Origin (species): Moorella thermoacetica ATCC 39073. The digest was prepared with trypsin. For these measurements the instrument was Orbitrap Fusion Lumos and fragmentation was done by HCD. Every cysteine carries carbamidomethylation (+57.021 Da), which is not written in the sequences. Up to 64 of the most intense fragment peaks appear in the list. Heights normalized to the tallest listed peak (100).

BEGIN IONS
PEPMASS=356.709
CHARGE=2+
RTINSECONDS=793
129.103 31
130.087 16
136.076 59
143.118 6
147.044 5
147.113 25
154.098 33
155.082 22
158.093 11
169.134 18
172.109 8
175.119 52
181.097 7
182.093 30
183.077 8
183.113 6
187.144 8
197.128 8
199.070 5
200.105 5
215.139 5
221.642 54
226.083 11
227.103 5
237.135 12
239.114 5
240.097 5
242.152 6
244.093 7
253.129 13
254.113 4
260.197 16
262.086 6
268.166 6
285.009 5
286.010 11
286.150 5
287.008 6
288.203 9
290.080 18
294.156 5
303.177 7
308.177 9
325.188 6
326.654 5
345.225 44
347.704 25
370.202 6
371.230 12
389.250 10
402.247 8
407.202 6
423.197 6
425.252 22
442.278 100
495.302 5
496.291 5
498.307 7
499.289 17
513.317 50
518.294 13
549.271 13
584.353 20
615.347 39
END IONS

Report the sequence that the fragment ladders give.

A precursor at m/z 356.709 with charge 2+ means a neutral mass of 711.403 Da.

Start at 19.018 (water plus a proton) and follow the y series from the C-terminus:
y1 175.119: +156.101 = R
y2 288.203: +113.084 = L/I
y3 345.225: +57.022 = G
y4 442.278: +97.053 = P
y5 513.317: +71.039 = A
y6 584.353: +71.036 = A
End of the y ladder to MH+: 128.06 = Q

The spectrum is assigned to QAAPGLR, calculated mass 711.403 Da. Telling L from I takes more than these masses.

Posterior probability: 99%
Fragment assignments:
155.082  PG internal
158.093  y1-NH3
172.109  a2
175.119  y1
182.093  b2-H2O
183.077  b2-NH3
200.105  b2
221.642  y4++
253.129  b3-H2O
254.113  b3-NH3
268.166  PGL internal
288.203  y2
345.225  y3
347.704  p-H2O++
407.202  b5-H2O
425.252  y4-NH3
442.278  y4
496.291  y5-NH3
513.317  y5
584.353  y6